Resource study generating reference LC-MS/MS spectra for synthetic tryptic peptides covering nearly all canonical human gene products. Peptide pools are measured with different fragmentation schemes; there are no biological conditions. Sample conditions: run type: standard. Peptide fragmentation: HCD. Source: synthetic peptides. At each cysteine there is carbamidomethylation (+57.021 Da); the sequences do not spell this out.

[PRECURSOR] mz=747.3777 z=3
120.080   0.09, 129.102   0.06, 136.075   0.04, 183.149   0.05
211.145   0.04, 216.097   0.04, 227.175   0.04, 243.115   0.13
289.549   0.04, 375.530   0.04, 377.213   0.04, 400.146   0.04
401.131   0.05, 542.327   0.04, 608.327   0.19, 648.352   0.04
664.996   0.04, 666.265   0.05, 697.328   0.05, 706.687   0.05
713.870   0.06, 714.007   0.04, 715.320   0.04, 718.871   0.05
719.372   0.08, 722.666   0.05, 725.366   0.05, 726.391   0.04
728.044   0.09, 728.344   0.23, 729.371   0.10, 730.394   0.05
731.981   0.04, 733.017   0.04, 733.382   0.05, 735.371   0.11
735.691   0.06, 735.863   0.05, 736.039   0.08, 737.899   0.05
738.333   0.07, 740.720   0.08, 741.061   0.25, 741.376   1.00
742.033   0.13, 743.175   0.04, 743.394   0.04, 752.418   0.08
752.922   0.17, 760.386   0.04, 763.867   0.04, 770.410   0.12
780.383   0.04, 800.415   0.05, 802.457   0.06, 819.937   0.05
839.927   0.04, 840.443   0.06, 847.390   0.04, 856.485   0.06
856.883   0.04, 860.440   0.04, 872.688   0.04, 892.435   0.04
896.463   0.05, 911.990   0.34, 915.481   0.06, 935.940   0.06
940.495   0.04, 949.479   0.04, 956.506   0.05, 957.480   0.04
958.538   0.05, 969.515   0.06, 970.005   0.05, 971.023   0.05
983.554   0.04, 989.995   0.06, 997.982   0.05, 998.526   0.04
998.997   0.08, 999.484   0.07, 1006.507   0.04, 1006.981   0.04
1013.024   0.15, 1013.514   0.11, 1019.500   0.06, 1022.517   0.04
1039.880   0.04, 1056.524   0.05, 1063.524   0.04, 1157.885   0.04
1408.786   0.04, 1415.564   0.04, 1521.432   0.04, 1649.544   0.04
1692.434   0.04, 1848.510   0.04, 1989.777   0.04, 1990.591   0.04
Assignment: QSSDPSVLMSFIQCRLFPK, probability 0.99
PTMs: only the fixed ones; Monoisotopic mass: 2239.1129 Da; Mass error: -0.7 ppm; Explained intensity: 32%; Bond coverage: 9 of 18; Order taken from the database: P5-S6, S10-F17, P18-K19
Fragment ions: y10 2+ 648.352; y11 2+ 713.870; y12 2+ 770.410; y13 2+ 819.937; y15 2+ 911.990; y16 2+ 969.515; y17 2+ 1013.024; y18 2+ 1056.524; b2 216.097; b17 2+ 998.997; y1-H2O 129.102; b4-H2O 400.146; b4-NH3 401.131; b17-H2O 2+ 989.995; prec-H2O 3+ 741.376; imm. F 120.080